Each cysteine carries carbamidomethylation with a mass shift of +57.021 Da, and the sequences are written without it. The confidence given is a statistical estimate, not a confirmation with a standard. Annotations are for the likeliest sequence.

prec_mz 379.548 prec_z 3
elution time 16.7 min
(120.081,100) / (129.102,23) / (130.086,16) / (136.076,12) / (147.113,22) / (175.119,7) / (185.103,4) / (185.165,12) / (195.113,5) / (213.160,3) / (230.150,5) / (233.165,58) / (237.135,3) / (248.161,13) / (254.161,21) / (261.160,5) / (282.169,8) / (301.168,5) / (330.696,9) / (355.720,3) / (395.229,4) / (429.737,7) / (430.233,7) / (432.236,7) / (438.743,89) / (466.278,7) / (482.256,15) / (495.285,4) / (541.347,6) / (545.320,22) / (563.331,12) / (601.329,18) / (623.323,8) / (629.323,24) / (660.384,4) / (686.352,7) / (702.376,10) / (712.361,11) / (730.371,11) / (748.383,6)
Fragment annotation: [(147.113, "y1"), (248.161, "y2"), (395.229, "y3"), (623.323, "y5"), (438.743, "y7^2+"), (495.285, "y8^2+"), (261.160, "b2"), (129.102, "y1-H2O"), (130.086, "y1-NH3"), (230.150, "y2-H2O"), (429.737, "y7-H2O^2+"), (430.233, "y7-NH3^2+"), (233.165, "a2"), (254.161, "int. PR"), (482.256, "int. PRPM"), (629.323, "int. PRPMF"), (730.371, "int. PRPMFT"), (120.081, "F immonium")]
Candidates:
1. FLPRPMFTK | almost certain
PTMs: none | Formula: C55H85N13O11S | Calculated mass: 1135.6212 Da | Explained intensity: 70% | Backbone bonds with an ion: 6 of 8 | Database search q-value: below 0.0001 | Protein match: Glutathione S-transferase Mu 7 (Gstm7, Q80W21) | Residues: 203-211 | Protein's organism: Mus musculus | Precursor neutral mass: 1135.622 Da | Residues whose order the peaks leave open: P3-R4, P5-M6

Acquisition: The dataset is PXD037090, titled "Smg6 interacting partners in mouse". Source organism: Mus musculus. Sample details: material: chromatoid body from testis; genotype: control (Smg6 floxed, Ngn3-Cre negative); extract: DDX4 immunoprecipitation (chromatoid body isolation). The protease used was trypsin. Spectra were recorded on LTQ Orbitrap Elite using HCD fragmentation.